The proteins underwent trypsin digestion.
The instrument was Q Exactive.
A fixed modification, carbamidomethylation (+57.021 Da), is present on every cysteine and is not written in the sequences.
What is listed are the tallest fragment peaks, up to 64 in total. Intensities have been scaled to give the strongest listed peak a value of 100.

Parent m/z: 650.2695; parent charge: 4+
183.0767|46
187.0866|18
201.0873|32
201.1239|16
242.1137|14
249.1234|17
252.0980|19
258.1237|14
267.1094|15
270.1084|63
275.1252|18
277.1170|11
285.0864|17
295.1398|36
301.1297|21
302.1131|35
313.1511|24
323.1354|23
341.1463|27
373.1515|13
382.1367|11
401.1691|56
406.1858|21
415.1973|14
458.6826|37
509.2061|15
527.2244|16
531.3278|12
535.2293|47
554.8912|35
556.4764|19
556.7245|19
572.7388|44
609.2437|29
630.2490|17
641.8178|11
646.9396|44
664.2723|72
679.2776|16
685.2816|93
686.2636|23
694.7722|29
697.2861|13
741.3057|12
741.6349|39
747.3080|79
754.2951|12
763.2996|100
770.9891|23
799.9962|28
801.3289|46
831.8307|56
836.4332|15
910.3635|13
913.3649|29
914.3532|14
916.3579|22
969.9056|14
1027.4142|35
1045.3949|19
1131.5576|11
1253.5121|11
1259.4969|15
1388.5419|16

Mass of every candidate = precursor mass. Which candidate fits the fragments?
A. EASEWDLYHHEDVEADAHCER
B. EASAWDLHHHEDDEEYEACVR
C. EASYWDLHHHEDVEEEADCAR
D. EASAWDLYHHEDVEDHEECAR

D, i.e. EASAWDLYHHEDVEDHEECAR. The number of matched b and y ions is 5 for A, 10 for B, 4 for C and 27 for D.

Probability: 99%
Assignments: y12++ = 763.30, y16+++ = 685.28, y17+++ = 747.31, y5 = 664.27, b3-H2O = 270.11, y13++ = 831.83, y6++ = 401.17, y4 = 535.23, b2-H2O = 183.08, y6 = 801.33, y9++ = 572.74, y15+++ = 646.94, y7++ = 458.68, y13+++ = 554.89, y16++ = 1027.41, internal-WD = 302.11, b2 = 201.09, y14+++ = 609.24, y11++ = 694.77, y14++ = 913.36, y19+++ = 800.00, b4-H2O = 341.15, y18+++ = 770.99, y11-NH3++ = 686.26, y7 = 916.36, y3 = 406.19, internal-YH = 301.13, y8 = 1045.39, internal-HH = 275.13, y10++ = 630.25, y11 = 1388.54, b5-H2O = 527.22, internal-HE = 267.11, y10 = 1259.50, y12+++ = 509.21, y15++ = 969.91, internal-AW = 258.12, internal-WDL = 415.20, internal-AWD = 373.15, y12-H2O++ = 754.30, internal-HED = 382.14